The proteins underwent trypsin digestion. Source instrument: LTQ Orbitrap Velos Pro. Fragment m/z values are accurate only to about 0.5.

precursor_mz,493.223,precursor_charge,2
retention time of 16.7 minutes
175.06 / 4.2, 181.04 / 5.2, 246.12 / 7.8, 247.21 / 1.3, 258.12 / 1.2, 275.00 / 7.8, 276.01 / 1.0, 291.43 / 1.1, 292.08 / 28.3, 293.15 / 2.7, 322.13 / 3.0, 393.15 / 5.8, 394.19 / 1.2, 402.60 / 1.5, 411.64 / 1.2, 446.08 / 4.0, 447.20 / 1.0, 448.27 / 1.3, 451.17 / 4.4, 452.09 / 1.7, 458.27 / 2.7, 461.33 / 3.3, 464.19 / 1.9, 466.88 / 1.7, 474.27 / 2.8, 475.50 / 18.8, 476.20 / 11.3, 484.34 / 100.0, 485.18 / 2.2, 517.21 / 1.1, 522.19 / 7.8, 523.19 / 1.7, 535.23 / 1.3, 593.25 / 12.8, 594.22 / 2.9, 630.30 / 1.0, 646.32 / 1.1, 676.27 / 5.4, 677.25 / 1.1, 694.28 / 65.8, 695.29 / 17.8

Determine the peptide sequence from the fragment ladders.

At charge 2+, a precursor m/z of 493.223 gives a neutral mass of 984.431 Da.

y ions in order from the C-terminus, measured from water plus a proton (19.018):
y1 175.06: +156.04 = R
y2 322.13: +147.07 = a gap consistent with F, or M(+15.99)
y3 451.17: +129.04 = E
y4 522.19: +71.02 = A
y5 593.25: +71.06 = A
y6 694.28: +101.03 = T
Gap from the last y ion to MH+: 291.16 = a gap that could be C(+57.02) + M, or K/Q + Y

b series, N-terminal end first, starting from the mass of a proton (1.007):
b2 292.08: +291.07 = a gap that could be C(+57.02) + M, or K/Q + Y
b3 393.15: +101.07 = T

Partial sequence: <gap 291.07>TAAE<gap 147.07>R.

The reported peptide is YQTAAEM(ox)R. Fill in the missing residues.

291.07 = YQ (calculated 291.122)
147.07 = M(ox) (calculated 147.035)
The peptide's calculated mass is 984.433 Da.

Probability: 0.99
Identified fragments:
ion	m/z
y1	175.06
b2-NH3	275.00
b2	292.08
y2	322.13
b3	393.15
b3 iso1	394.19
y3	451.17
y3 iso1	452.09
precursor-H2O(2+)	484.34
y4	522.19
y4 iso1	523.19
y5	593.25
y5 iso1	594.22
y6-H2O	676.27
y6	694.28
y6 iso1	695.29